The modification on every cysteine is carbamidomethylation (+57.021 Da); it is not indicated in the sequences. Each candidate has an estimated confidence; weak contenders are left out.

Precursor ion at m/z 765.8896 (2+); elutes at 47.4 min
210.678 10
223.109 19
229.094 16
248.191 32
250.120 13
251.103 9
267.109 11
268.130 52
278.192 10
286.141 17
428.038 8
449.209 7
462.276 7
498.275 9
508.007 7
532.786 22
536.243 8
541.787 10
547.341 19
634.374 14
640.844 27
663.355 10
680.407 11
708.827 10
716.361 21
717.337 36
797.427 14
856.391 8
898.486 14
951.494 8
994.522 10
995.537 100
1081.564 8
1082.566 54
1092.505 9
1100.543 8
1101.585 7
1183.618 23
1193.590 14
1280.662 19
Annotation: a2 223.109, y2 248.191, b2 251.103, SPT-H2O internal 268.130, SPT internal 286.141, b4 449.209, y9^2 498.275, y10-H2O^2 532.786, b5 536.243, y10^2 541.787, y5 547.341, y6 634.374, y12^2 640.844, y7 797.427, y8 898.486, y9 995.537, y10 1082.566, y11 1183.618, y12 1280.662
Top candidate: YSPTSPTYSPTTPK[+4.0251]
Reliability: very high
Modifications: a SILAC label on K14; Formula: C69H99[2H]4N15O24; Calculated mass: 1529.7551 Da; Precursor error: +6.2 ppm; Cleavages seen: 9 of 13; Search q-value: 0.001; Organism: Homo sapiens; Precursor neutral mass: 1529.765 Da

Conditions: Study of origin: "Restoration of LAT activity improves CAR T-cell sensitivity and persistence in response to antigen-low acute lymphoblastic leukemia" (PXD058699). The biological material was derived from Homo sapiens. Recorded for this sample: strain: Jurkat (CD22BBz CAR clone) co-incubated with NALM6; material: cells; time: 15 min co-incubation; extract: phosphopeptides (TiO2 and Fe-NTA enrichment); fraction: high pH fraction 11. Proteolysis was carried out with trypsin. Spectra were acquired by HCD fragmentation; the instrument was Q Exactive HF-X.